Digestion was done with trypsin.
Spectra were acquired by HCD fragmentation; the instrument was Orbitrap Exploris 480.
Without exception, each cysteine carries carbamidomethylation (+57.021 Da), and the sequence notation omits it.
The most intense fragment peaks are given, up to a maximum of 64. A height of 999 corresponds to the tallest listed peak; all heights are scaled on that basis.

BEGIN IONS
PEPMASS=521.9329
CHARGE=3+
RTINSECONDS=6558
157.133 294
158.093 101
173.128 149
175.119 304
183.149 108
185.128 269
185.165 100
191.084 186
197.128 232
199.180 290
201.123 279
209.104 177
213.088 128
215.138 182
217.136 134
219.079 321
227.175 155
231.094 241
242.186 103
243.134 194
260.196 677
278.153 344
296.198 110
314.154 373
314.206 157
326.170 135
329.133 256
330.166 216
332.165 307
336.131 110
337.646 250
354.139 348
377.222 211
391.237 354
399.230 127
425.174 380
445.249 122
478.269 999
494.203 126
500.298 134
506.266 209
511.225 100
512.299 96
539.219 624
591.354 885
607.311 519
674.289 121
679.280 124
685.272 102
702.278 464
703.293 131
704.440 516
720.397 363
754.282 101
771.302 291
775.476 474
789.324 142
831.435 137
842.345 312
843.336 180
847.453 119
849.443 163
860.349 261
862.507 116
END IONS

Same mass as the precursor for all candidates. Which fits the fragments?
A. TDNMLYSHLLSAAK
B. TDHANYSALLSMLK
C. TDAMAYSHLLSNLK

B, that is, TDHANYSALLSMLK.

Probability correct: 99%
Interpreted peaks: internal-AL-CO (157.133), internal-LS-CO (173.128), internal-AL (185.128), internal-SM-CO (191.084), internal-LL-CO (199.180), internal-LS (201.123), internal-HA (209.104), internal-SM (219.079), internal-LL (227.175), y2-H2O (242.186), y2 (260.196), internal-LLS-H2O (296.198), internal-LSM-H2O (314.154), internal-LLS (314.206), internal-LSM (332.165), b3-H2O (336.131), b3 (354.139), y3 (391.237), b4 (425.174), internal-LLSM (445.249), y4 (478.269), a5 (511.225), b5 (539.219), y5 (591.354), a6 (674.289), b6 (702.278), y6 (704.440), b7-H2O (771.302), y7 (775.476), b7 (789.324), b8-H2O (842.345), b8-NH3 (843.336), b8 (860.349), y8 (862.507)